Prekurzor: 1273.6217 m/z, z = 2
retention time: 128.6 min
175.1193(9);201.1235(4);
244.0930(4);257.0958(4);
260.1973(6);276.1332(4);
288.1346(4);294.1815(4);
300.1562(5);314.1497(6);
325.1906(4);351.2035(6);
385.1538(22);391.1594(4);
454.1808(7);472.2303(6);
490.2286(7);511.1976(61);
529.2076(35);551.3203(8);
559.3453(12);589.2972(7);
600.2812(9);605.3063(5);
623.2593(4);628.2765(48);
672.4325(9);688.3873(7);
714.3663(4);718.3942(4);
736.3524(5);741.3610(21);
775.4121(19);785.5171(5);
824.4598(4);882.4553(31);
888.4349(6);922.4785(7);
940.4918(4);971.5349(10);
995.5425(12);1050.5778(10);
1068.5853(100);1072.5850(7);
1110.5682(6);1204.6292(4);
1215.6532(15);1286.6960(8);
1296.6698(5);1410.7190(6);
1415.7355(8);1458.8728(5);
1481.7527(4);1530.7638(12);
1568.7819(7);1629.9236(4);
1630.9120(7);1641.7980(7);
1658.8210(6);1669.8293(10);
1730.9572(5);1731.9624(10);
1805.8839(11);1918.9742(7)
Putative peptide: C(pyrocam)LQSGVLFQDEAFPPVSHSLGFK (moderate, 75%) / another sequence or form (very weak, 25%)
Neutral mass: 2545.229 Da
Peak identities:
175.1193(9) <?>;201.1235(4) <SL internal>;
244.0930(4) <QD internal>;257.0958(4) <b2>;
260.1973(6) <?>;276.1332(4) <FQ internal>;
288.1346(4) <?>;294.1815(4) <y2>;
300.1562(5) <?>;314.1497(6) <?>;
325.1906(4) <?>;351.2035(6) <y3>;
385.1538(22) <b3>;391.1594(4) <FQD internal>;
454.1808(7) <b4-H2O>;472.2303(6) <?>;
490.2286(7) <?>;511.1976(61) <b5-H2O>;
529.2076(35) <b5>;551.3203(8) <y5>;
559.3453(12) <?>;589.2972(7) <?>;
600.2812(9) <a6>;605.3063(5) <PPVSHS internal>;
623.2593(4) <?>;628.2765(48) <b6>;
672.4325(9) <?>;688.3873(7) <?>;
714.3663(4) <?>;718.3942(4) <?>;
736.3524(5) <?>;741.3610(21) <b7>;
775.4121(19) <y7>;785.5171(5) <?>;
824.4598(4) <?>;882.4553(31) <?>;
888.4349(6) <b8>;922.4785(7) <?>;
940.4918(4) <?>;971.5349(10) <y9>;
995.5425(12) <?>;1050.5778(10) <y10-H2O>;
1068.5853(100) <y10>;1072.5850(7) <?>;
1110.5682(6) <?>;1204.6292(4) <?>;
1215.6532(15) <y11>;1286.6960(8) <y12>;
1296.6698(5) <?>;1410.7190(6) <?>;
1415.7355(8) <y13>;1458.8728(5) <?>;
1481.7527(4) <?>;1530.7638(12) <y14>;
1568.7819(7) <?>;1629.9236(4) <?>;
1630.9120(7) <?>;1641.7980(7) <y15-NH3>;
1658.8210(6) <y15>;1669.8293(10) <?>;
1730.9572(5) <?>;1731.9624(10) <?>;
1805.8839(11) <y16>;1918.9742(7) <y17>

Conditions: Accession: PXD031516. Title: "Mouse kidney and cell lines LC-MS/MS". The sample was prepared from Mus musculus. The digest was prepared with trypsin. Fragmented by HCD.